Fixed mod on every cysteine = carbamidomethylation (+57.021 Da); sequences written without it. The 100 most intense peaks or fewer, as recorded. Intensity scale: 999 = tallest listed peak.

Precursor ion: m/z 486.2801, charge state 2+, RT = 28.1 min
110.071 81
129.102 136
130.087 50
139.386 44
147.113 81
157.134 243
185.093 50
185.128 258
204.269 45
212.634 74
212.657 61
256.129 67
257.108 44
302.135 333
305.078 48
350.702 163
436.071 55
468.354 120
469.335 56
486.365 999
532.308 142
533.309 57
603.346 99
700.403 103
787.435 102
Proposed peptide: IASPASGQIK
Probability: 99%
Chemical formula: C42H74N12O14
Calculated monoisotopic mass: 970.5447 Da
Precursor mass error: +0.9 ppm
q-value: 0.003
Measured neutral mass: 970.546 Da
Order not fixed by the main ion series: I1-A2, S6-I9
Identified fragments:
| m/z | ion |
|---|---|
| 185.128 | b2 |
| 157.134 | a2 |
| 350.702 | y7^2+ |
| 532.308 | y5 |
| 129.102 | y1-H2O |
| 700.403 | y7 |
| 787.435 | y8 |
| 603.346 | y6 |
| 147.113 | y1 |
| 256.129 | int(ASP) |
| 533.309 | y5 M+1 |
| 185.093 | int(SP) |
| 130.087 | y1-NH3 |

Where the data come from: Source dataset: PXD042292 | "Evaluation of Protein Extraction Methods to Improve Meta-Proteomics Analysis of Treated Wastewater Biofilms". The study compares protein extraction methods for metaproteomics of reclaimed water biofilms. Six methods (B-PER, RIPA, PreOmics, SDS, AllPrep, Urea) were tested on a mixed culture of four bacteria, and the best four were then applied to non-chlorinated and chlorinated treated wastewater effluent biofilms. The protein sample was treated with trypsin for digestion. Mass spectrometer: Q Exactive HF.